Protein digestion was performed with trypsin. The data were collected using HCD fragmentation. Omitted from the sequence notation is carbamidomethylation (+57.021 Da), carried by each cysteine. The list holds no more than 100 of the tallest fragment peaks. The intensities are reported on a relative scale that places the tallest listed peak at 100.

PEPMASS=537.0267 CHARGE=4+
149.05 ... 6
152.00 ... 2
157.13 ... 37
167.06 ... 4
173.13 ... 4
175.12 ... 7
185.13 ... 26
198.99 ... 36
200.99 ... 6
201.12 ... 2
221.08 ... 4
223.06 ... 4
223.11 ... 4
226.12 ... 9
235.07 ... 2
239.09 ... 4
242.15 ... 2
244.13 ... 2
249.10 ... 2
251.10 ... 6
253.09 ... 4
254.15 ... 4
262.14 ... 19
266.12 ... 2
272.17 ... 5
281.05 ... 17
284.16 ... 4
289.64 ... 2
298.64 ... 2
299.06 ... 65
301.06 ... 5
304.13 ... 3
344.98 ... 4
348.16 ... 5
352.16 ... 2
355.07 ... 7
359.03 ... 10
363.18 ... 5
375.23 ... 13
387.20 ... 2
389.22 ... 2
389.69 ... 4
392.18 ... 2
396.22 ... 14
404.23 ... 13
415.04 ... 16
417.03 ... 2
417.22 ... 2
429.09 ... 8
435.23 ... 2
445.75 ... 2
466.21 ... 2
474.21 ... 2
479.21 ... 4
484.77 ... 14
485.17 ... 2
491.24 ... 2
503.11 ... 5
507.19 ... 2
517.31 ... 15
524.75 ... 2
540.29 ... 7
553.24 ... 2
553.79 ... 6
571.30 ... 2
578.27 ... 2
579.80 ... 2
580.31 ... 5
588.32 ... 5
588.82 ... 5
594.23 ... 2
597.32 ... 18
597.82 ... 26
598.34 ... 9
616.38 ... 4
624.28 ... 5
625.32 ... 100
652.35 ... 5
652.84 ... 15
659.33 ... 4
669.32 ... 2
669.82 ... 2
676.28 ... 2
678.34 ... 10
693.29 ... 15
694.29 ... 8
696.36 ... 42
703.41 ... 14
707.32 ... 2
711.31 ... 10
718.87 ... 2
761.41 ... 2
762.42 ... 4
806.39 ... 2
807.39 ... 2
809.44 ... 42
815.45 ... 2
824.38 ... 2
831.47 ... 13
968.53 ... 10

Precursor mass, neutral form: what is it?
Result 2144.078 Da; calc: (m/z − 1.00728) × 4.

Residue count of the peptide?
The peptide is 19 residues long.

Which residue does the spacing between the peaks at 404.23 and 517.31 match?
Here the gap is 113.08, a match for leucine or isoleucine (L/I) with its residue mass of 113.08.

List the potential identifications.
VDHNSASLQPQHQSVITQR
Confidence: 0.99

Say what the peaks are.
175.12 = y1 | 404.23 = y3 | 517.31 = y4 | 616.38 = y5 | 703.41 = y6 | 831.47 = y7 | 968.53 = y8 | 484.77 = y8++ | 597.32 = y10++ | 761.41 = y13++ | 352.16 = b3 | 466.21 = b4 | 553.24 = b5 | 624.28 = b6 | 711.31 = b7 | 387.20 = y3-NH3 | 540.29 = y9-NH3++ | 588.32 = y10-H2O++ | 652.35 = y11-H2O++ | 652.84 = y11-NH3++ | 304.13 = b6-NH3++ | 693.29 = b7-H2O | 694.29 = b7-NH3 | 806.39 = b8-H2O | 491.24 = int. QPQH | 578.27 = int. PQHQS | 588.82 = y10-H2O++ isotope | 597.82 = y10++ isotope | 807.39 = b8-H2O isotope

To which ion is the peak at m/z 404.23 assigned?
The peak at m/z 404.23 is y3: the last 3 residues (TQR), charge 1+.

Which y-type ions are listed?
y1, y3, y4, y5, y6, y7, y8, y10 and y13.

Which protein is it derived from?
Zinc finger protein 608 (ZNF608, Q9ULD9), residues 1052 to 1070.